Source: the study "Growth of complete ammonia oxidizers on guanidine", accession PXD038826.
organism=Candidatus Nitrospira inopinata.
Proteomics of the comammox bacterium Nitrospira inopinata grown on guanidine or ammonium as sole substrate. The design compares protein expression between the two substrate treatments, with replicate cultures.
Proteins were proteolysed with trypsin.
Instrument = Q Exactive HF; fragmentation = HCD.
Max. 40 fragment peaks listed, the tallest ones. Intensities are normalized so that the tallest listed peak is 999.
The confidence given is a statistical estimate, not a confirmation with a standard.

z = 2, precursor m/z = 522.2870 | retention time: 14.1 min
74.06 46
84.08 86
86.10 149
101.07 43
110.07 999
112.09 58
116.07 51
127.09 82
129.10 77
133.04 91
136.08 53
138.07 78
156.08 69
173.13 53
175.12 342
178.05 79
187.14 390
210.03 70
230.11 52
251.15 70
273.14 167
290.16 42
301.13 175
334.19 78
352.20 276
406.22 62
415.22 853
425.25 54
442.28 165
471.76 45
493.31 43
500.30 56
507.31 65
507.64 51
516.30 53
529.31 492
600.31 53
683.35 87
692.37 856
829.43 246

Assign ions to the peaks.
imm(H) (110.07) | y6+ (692.37) | y7++ (415.22) | y5+ (529.31) | a2+ (187.14) | y1+ (175.12) | b3+ (352.20) | y7+ (829.43) | internal-HY (301.13) | internal-HY-CO (273.14) | y4+ (442.28) | imm(L/I) (86.10) | b3-H2O+ (334.19) | internal-LH (251.15) | y7-H2O++ (406.22) | imm(R-NH3) (112.09) | y4-NH3+ (425.25) | imm(Y) (136.08) | a1+ (74.06) | y8++ (471.76)

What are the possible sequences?
TLHYSPAVR
Confidence in the match: almost certain, 99%
Not ruled out: none